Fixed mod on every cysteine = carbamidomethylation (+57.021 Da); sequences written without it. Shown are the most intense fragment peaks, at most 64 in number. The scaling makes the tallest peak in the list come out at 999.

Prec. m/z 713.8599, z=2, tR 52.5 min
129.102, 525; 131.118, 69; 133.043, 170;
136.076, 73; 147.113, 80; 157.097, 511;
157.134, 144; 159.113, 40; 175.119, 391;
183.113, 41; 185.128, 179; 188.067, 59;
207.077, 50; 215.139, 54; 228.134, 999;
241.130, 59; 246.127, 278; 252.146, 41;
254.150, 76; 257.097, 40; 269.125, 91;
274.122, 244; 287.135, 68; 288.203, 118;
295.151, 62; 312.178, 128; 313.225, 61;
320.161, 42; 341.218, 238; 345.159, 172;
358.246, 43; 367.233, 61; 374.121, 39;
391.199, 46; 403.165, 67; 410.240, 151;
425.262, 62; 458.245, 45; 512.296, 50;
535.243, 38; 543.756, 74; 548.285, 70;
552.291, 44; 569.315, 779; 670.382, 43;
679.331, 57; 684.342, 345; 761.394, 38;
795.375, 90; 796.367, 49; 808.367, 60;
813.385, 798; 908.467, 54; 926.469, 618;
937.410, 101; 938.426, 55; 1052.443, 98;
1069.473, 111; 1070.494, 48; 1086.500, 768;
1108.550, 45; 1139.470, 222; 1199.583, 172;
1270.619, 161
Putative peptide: (carb)-IALCIEDGSIHR
Probability correct: 99%
Formula: C59H99N19O20S
Calculated mass: 1425.7034 Da
Share of listed intensity explained: 79%
Bond coverage: 11 of 11
Observed mass: 1425.705 Da
Order not fixed by the main ion series: none
Fragment matches:
- 129.102: a1
- 133.043: immonium C(cam)
- 157.097: b1
- 157.134: internal-AL-CO
- 175.119: y1
- 185.128: internal-AL
- 228.134: b2
- 246.127: internal-LC-CO
- 274.122: internal-LC
- 295.151: y2-NH3
- 312.178: y2
- 313.225: a3
- 341.218: b3
- 345.159: internal-ALC
- 403.165: internal-CIE
- 425.262: y3
- 458.245: internal-ALCI
- 512.296: y4
- 535.243: y9-NH3^2+
- 543.756: y9^2+
- 552.291: y5-NH3
- 569.315: y5
- 684.342: y6
- 795.375: y7-H2O
- 813.385: y7
- 908.467: y8-H2O
- 926.469: y8
- 1069.473: y9-NH3
- 1086.500: y9
- 1199.583: y10
- 1270.619: y11

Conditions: In terms of species, the sample is from Homo sapiens. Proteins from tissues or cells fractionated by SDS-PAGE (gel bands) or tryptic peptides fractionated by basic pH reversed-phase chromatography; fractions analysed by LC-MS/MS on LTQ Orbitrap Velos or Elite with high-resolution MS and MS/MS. Recorded for this sample: clinical group: histologically normal; time: adult; material: monocytes; extract: basic reversed-phase peptide fractionation; method: basic reversed-phase fractionation, LTQ Orbitrap Elite; fraction: 10. Fragment ions were generated by HCD.